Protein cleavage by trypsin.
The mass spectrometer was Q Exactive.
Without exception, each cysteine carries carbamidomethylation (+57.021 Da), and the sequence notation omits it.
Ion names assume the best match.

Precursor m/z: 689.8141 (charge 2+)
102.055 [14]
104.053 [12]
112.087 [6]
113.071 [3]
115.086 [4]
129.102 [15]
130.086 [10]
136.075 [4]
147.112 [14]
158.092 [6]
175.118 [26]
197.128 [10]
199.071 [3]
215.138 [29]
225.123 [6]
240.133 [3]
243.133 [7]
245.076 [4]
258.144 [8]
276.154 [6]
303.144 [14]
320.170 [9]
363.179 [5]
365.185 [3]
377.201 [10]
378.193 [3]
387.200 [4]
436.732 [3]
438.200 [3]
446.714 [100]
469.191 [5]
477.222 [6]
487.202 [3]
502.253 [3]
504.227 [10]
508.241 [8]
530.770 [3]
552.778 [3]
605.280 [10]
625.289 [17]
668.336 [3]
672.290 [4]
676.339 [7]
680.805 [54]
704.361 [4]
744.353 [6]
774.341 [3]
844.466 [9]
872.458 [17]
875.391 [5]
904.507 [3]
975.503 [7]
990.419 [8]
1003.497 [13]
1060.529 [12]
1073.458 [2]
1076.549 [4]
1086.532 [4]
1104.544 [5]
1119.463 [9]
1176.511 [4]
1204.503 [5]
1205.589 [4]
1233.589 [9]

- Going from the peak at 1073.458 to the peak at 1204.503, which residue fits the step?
  The two peaks differ by 131.045; this matches methionine (M), residue mass 131.040.

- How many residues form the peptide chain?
  Number of residues: 11.

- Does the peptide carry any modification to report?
  No, there is none to report.

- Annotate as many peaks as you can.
  175.118 = y1 +R | 363.179 = y3 +GM | 477.222 = y4 +N | 605.280 = y5 +Q | 303.144 = y5++ | 446.714 = y7++ +MR | 504.227 = y8++ +D | 625.289 = y10++ +LE | 243.133 = b2 +EL | 487.202 = b4 +ED | 774.341 = b6 +MR | 1073.458 = b9 +QNG | 1204.503 = b10 +M | 158.092 = y1-NH3 | 744.353 = y6-NH3 | 875.391 = y7-NH3 | 438.200 = y7-NH3++ | 990.419 = y8-NH3 | 1119.463 = y9-NH3 | 225.123 = b2-H2O | 469.191 = b4-H2O | 102.055 = a1 | 215.138 = a2 | 1176.511 = a10 | 680.805 = precursor-H2O++ | 245.076 = int ED | 104.053 = M immonium | 112.087 = R-NH3 immonium

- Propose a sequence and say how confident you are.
  ELEDMRQNGMR (secure)
Likely co-fragmented peptide: YRPGTTPVMTEK, 2+, precursor 690.35. Ions: 147.112 = y1 | 276.154 = y2 | 320.170 = b2 | 377.201 = y3 | 508.241 = y4 | 676.339 = b6 | 704.361 = y6 | 872.458 = b8 | 1003.497 = b9 | 1060.529 = y10 | 1104.544 = b10 | 1233.589 = b11